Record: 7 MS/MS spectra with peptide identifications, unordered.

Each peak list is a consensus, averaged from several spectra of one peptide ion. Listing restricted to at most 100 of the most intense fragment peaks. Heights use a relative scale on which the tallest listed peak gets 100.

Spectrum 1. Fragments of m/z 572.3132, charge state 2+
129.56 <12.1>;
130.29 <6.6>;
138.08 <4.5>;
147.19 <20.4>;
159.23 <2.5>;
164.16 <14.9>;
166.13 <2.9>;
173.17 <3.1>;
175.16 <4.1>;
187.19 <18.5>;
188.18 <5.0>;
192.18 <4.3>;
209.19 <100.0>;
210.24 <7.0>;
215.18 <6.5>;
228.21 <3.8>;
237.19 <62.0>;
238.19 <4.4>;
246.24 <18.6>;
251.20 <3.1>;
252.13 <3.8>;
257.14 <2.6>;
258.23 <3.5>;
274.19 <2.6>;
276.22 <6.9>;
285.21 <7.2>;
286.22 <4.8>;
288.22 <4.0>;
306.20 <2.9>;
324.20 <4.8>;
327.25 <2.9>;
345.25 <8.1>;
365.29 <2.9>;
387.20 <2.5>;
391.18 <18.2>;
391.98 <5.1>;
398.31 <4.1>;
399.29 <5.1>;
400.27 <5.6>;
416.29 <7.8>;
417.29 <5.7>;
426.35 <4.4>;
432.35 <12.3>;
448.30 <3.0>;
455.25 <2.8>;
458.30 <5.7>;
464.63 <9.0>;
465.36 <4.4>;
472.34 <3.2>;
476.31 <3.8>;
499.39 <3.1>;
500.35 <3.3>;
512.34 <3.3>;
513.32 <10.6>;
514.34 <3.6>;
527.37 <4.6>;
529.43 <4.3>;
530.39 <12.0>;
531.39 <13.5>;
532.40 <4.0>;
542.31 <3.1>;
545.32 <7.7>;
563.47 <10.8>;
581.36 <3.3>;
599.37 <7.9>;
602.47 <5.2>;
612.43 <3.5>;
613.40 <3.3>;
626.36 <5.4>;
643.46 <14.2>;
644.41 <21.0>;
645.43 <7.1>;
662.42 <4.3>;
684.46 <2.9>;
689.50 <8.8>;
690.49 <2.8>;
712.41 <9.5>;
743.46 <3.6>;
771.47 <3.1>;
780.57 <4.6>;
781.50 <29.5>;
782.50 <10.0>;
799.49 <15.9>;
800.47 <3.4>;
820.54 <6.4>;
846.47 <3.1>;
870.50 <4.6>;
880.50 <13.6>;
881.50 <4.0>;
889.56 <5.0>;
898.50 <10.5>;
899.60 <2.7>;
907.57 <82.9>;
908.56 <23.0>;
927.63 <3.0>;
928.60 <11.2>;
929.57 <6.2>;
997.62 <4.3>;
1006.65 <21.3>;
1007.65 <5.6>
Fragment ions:
ion	m/z
y(1)	147.19
a(2)	209.19
y(2)-H2O	228.21
b(2)	237.19
y(2)	246.24
b(3)-H2O	306.20
b(3)	324.20
y(3) or y(7)²⁺	345.25
y(4)	432.35
b(4)	455.25
y(5)-H2O	527.37
b(5)	542.31
precursor-H2O²⁺	563.47
b(6)-H2O	581.36
b(6)	599.37
y(6)	602.47
y(7)	689.50
y(7) isotope	690.49
b(7)	712.41
b(8)-H2O	781.50
b(8)-H2O isotope	782.50
b(8)	799.49
b(8) isotope	800.47
y(8)	820.54
b(9)-H2O	880.50
b(9)-H2O isotope	881.50
y(9)-H2O	889.56
b(9)	898.50
b(9) isotope	899.60
y(9)	907.57
y(9) isotope	908.56
b(10)	997.62
y(10)	1006.65
y(10) isotope	1007.65
Assignment: HVSMSGLSVVK (prob. 99%)

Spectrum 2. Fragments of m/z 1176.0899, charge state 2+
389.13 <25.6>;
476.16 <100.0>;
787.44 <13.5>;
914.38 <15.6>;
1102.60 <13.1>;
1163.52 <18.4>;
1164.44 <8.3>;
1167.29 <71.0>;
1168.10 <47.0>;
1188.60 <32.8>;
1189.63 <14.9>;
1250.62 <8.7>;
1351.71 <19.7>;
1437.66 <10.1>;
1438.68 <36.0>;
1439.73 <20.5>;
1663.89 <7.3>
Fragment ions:
ion	m/z
y(4)	389.13
y(5)	476.16
y(8)	787.44
b(10)	1163.52
b(10) isotope	1164.44
precursor-H2O²⁺	1167.29
y(12)	1188.60
y(12) isotope	1189.63
b(11)	1250.62
y(13)	1351.71
y(14)	1438.68
y(14) isotope	1439.73
b(15)	1663.89
Assignment: KLEEENGLSYSADQVLVSNGAK (prob. 90%)

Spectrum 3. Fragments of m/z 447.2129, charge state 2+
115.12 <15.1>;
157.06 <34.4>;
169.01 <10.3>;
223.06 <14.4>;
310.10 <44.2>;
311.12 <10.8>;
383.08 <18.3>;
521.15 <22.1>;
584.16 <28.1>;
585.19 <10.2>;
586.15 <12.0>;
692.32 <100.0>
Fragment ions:
ion	m/z
y(2)	310.10
b(5)	584.16
b(5) isotope	585.19
y(4)	586.15
Assignment: HGIEM(ox)YK (prob. 90%)

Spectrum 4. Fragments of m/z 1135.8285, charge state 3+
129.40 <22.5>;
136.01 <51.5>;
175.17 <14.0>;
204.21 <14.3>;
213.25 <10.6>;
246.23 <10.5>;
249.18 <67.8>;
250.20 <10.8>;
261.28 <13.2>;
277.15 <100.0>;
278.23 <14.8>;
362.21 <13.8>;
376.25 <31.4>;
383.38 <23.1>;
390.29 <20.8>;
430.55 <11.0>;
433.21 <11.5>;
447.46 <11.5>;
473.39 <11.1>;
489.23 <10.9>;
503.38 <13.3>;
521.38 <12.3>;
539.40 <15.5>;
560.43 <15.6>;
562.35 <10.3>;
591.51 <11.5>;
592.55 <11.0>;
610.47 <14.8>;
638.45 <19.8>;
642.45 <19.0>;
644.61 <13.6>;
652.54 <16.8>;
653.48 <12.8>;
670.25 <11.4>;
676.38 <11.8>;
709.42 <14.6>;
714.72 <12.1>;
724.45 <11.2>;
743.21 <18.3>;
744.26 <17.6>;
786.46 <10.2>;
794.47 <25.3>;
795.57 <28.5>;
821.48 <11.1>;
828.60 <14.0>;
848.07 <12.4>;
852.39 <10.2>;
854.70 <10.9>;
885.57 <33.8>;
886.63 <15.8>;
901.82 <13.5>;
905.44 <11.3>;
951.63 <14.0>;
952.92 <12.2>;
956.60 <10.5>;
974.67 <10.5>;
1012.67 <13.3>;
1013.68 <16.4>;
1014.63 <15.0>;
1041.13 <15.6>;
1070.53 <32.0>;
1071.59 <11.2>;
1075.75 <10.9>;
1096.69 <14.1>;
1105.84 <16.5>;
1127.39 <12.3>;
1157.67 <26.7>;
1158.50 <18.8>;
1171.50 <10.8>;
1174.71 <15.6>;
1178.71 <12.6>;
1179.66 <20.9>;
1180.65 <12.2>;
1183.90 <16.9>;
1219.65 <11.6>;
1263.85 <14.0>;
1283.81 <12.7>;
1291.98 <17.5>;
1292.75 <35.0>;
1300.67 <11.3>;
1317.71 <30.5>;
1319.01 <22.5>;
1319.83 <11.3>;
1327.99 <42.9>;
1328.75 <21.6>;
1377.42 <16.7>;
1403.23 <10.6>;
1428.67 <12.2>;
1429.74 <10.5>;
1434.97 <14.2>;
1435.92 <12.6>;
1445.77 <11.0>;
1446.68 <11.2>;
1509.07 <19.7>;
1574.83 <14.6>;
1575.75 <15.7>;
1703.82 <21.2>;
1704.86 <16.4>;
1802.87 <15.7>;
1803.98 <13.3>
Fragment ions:
ion	m/z
immonium Y	136.01
y(2)	246.23
a(2)	249.18
b(2)	277.15
b(6)²⁺	376.25
y(3)	383.38
b(3)	390.29
y(5)	642.45
b(5)	652.54
y(7)	828.60
y(8)	885.57
y(8) isotope	886.63
y(9)	956.60
y(10)	1013.68
y(11)	1070.53
y(11) isotope	1071.59
b(10)	1096.69
y(12)	1157.67
y(12) isotope	1158.50
y(24)²⁺	1292.75
y(13)-NH3	1300.67
y(13)	1317.71
y(25)²⁺	1327.99
y(14)-H2O	1428.67
y(14)	1446.68
y(28)²⁺	1509.07
a(14)	1574.83
y(15)	1575.75
Assignment: IYIFDVAGC(cam)GVEYDVEEQ(deam)C(cam)SGGAGGEC(cam)VHVK (prob. 99%)

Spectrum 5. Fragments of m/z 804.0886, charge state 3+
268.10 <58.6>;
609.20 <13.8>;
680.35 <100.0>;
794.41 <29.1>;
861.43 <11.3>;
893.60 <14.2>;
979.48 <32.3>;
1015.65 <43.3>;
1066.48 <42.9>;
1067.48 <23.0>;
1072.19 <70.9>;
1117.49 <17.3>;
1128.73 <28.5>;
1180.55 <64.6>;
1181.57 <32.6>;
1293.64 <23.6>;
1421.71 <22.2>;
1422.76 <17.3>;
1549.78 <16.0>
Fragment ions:
ion	m/z
b(3)	268.10
b(8)	861.43
y(14)²⁺	893.60
y(7)	979.48
y(16)²⁺	1015.65
y(8)	1066.48
y(8) isotope	1067.48
y(17)²⁺	1072.19
b(10)	1117.49
y(18)²⁺	1128.73
y(9)	1180.55
y(9) isotope	1181.57
y(10)	1293.64
y(11)	1421.71
y(11) isotope	1422.76
y(12)	1549.78
Assignment: GPILDEVHQQINSW(ox)IFQITR (prob. 99%)

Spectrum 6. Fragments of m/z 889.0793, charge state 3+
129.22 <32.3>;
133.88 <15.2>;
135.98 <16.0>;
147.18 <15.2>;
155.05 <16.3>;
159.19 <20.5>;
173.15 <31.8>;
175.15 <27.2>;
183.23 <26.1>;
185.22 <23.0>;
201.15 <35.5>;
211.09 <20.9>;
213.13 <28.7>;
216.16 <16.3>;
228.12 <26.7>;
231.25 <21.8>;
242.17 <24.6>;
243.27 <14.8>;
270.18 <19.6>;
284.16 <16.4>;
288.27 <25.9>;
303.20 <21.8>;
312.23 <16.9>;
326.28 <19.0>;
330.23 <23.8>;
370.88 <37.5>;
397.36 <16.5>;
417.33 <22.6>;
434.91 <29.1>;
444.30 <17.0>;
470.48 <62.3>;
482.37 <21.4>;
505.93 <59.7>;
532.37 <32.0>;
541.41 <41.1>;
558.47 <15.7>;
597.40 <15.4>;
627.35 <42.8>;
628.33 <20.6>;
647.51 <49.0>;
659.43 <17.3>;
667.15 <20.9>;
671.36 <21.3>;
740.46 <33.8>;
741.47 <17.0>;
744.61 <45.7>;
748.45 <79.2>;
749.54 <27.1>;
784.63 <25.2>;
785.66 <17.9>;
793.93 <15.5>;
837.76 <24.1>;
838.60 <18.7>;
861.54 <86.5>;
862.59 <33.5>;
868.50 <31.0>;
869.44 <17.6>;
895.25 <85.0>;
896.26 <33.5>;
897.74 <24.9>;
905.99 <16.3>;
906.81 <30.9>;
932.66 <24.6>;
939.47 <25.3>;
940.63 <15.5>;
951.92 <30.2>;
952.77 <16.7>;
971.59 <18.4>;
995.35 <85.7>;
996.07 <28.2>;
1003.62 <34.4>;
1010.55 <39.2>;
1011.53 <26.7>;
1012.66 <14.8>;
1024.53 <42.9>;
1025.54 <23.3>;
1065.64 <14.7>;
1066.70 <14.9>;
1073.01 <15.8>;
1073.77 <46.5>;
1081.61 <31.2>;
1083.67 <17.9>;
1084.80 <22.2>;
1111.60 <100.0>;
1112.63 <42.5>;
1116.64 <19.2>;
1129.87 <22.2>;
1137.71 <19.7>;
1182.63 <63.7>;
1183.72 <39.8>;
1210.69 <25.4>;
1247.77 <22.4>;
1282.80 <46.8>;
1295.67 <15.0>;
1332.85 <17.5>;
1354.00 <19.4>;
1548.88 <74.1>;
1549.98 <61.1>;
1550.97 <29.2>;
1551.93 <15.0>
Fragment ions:
ion	m/z
y(1)	175.15
y(2)	288.27
b(7)²⁺	370.88
y(3)	417.33
b(8)²⁺	434.91
b(9)²⁺	470.48
b(10)²⁺	505.93
y(4)	532.37
b(11)²⁺	541.41
b(6)	627.35
b(6) isotope	628.33
y(5)	647.51
b(7)	740.46
b(7) isotope	741.47
y(6)	748.45
y(6) isotope	749.54
y(7)	861.54
y(7) isotope	862.59
b(8)	868.50
b(8) isotope	869.44
b(9)	939.47
b(9) isotope	940.63
b(10)	1010.55
b(10) isotope	1011.53
y(8)	1024.53
y(8) isotope	1025.54
b(11)	1081.61
y(9)	1111.60
y(9) isotope	1112.63
y(10)	1182.63
y(10) isotope	1183.72
b(12)	1210.69
y(11)	1295.67
Assignment: HVSDGMLQAAAEC(cam)LASYITDDEIR (prob. 99%)

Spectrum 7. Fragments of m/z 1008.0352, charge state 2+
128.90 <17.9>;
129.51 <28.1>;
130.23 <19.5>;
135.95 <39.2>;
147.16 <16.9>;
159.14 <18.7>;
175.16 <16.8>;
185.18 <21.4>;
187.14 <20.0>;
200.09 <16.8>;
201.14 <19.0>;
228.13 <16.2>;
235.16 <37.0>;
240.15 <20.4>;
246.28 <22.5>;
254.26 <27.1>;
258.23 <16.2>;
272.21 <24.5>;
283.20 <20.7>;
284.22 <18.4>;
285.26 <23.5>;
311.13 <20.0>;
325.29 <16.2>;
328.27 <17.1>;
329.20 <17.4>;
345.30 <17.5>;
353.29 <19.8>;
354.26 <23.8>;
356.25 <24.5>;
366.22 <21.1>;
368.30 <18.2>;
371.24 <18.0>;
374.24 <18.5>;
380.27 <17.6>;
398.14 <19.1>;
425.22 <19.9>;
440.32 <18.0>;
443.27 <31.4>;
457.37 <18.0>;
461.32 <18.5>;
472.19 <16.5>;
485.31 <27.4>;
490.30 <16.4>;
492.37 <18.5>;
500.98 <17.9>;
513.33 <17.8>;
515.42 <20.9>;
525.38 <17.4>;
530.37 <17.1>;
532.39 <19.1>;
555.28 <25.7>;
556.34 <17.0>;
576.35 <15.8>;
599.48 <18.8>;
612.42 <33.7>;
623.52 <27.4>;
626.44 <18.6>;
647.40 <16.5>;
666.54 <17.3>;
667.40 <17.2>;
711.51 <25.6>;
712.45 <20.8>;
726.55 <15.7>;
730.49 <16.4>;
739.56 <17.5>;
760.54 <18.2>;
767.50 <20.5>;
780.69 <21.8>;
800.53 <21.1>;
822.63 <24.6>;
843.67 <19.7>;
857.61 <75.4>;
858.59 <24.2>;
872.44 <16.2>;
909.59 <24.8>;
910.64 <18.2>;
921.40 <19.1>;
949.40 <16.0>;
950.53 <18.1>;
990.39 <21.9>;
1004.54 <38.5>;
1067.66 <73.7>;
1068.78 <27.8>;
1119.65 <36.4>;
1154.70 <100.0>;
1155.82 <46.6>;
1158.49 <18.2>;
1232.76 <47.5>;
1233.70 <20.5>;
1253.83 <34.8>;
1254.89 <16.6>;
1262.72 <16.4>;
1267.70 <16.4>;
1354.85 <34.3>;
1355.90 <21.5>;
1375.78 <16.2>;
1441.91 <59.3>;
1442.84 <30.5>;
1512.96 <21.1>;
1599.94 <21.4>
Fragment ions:
ion	m/z
y(1)-NH3	130.23
y(1)	147.16
b(2)	201.14
b(3)-H2O	240.15
y(2)	246.28
b(3)	258.23
b(4)	329.20
y(3)	345.30
b(6)-H2O	485.31
y(4)	492.37
y(5)	623.52
y(6)	760.54
y(15)²⁺	800.53
y(7)	857.61
y(7) isotope	858.59
y(9)	1067.66
y(9) isotope	1068.78
y(10)	1154.70
y(10) isotope	1155.82
y(11)	1253.83
y(11) isotope	1254.89
y(12)	1354.85
y(12) isotope	1355.90
y(13)	1441.91
y(13) isotope	1442.84
y(14)	1512.96
y(15)	1599.94
Assignment: ISGASSASTVSPLPHMFVVK (prob. 99%)

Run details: Derived from Zea mays. Fragmentation mode: HCD. Low-resolution MS/MS; allow 0.5 m/z on fragment masses.